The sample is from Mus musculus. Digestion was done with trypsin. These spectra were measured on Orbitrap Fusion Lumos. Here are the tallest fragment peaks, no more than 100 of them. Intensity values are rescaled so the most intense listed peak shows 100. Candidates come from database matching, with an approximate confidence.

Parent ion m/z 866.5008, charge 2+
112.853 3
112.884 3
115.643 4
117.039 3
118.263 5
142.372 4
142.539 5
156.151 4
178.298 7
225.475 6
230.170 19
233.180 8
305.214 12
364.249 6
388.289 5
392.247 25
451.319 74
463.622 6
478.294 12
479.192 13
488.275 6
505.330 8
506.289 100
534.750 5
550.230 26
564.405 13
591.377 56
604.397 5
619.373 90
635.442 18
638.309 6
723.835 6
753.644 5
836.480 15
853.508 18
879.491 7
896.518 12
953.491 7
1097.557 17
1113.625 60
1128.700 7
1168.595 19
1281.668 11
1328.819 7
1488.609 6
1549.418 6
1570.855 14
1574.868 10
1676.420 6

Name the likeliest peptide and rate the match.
{"(tmtpro)-SNIPYW(diox)AIK(tmtpro)": "highly likely, 90%"}

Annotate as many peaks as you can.
305.214: cleaved tag, 364.249: a1, 392.247: b1, 451.319: y1, 478.294: a2, 479.192: int PYW(diox), 488.275: b2-H2O, 506.289: b2, 550.230: int PYW(diox)A, 564.405: y2, 591.377: a3, 619.373: b3, 635.442: y3, 836.480: y4-NH3, 853.508: y4, 879.491: b5, 1097.557: b6, 1113.625: y6, 1168.595: b7, 1281.668: b8

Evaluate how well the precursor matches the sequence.
Taking 866.4999 as the calculated m/z, the error equals +1.0 ppm.

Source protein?
Cathepsin F (Ctsf, Q9R013), residues 420 to 428.

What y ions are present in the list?
y1, y2, y3, y4 and y6.

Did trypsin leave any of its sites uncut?
It has none.